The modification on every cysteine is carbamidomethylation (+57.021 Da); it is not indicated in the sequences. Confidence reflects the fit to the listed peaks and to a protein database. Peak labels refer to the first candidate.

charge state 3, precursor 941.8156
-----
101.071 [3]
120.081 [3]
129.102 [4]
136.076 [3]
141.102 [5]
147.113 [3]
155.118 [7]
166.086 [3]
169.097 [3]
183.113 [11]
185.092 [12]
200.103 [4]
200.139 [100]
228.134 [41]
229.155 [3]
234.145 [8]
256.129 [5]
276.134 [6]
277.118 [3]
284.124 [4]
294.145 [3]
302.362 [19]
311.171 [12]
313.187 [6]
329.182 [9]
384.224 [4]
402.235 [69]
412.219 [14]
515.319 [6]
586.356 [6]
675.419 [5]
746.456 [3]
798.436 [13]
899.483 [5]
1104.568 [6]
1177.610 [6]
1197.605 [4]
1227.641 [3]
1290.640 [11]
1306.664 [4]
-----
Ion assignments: 101.071 = immonium Q, 120.081 = immonium F, 129.102 = y1-H2O, 141.102 = int. PA-CO, 147.113 = y1, 169.097 = int. PA, 200.103 = int. AQ, 200.139 = a2, 228.134 = b2, 234.145 = y2, 256.129 = int. PAS, 284.124 = int. PDA, 311.171 = b3-H2O, 329.182 = b3, 384.224 = y4-H2O, 402.235 = y4, 412.219 = b4-H2O, 515.319 = y5, 586.356 = y6, 675.419 = int. PTLIIH, 798.436 = y8, 899.483 = y9, 1197.605 = y22^2, 1290.640 = y12
Peptide candidates:
1) NITTPTLIIHAQDDPFM(ox)TPDAIPASK	high
Modified residues: oxidation on M17 | Precursor error: +3.2 ppm | Matched intensity: 77% | Taxon: Legionella pneumophila | Precursor neutral mass: 2822.425 Da

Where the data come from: This sample is of Legionella pneumophila origin. Cleaved with trypsin. MS2 spectra: HCD, acquired on Q Exactive.